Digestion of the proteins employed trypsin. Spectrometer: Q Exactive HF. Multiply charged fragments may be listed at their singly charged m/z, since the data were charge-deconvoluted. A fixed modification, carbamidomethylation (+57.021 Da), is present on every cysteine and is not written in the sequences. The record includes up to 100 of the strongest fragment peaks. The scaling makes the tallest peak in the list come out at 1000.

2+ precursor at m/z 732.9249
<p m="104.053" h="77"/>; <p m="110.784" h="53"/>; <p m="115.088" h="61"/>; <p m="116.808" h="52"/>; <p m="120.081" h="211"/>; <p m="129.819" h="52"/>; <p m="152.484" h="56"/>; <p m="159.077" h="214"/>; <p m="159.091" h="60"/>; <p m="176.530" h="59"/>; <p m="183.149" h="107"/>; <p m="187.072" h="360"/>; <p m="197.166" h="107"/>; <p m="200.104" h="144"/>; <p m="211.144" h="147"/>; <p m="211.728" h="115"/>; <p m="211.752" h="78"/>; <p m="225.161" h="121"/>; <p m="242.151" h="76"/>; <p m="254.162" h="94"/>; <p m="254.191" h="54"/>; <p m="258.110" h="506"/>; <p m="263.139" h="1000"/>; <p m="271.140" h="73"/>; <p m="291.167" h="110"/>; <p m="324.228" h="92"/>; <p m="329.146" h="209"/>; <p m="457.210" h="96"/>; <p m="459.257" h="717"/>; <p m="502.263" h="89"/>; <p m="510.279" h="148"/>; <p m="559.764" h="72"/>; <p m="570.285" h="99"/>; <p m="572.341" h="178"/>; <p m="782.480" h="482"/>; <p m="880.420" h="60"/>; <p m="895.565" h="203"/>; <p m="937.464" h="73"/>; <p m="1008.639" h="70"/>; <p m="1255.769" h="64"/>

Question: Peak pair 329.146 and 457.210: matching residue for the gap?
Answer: With a residue mass of 128.059, glutamine (Q) matches the gap of 128.064.

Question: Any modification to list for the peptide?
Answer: No modifications to list.

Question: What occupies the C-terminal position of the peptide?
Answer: K (lysine).

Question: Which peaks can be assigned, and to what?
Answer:
- 291.167: y3
- 459.257: y5
- 572.341: y6
- 782.480: y8
- 895.565: y9
- 1008.639: y10
- 187.072: b2
- 258.110: b3
- 329.146: b4
- 457.210: b5
- 570.285: b6
- 159.077: a2
- 183.149: int LP-CO
- 200.104: int AQ
- 211.144: int LP
- 242.151: int QL
- 271.140: int AAQ
- 324.228: int LLP

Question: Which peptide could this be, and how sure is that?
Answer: DAAAQLLPILPASGK
ID confidence: almost certain

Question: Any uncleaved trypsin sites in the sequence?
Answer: No missed cleavages.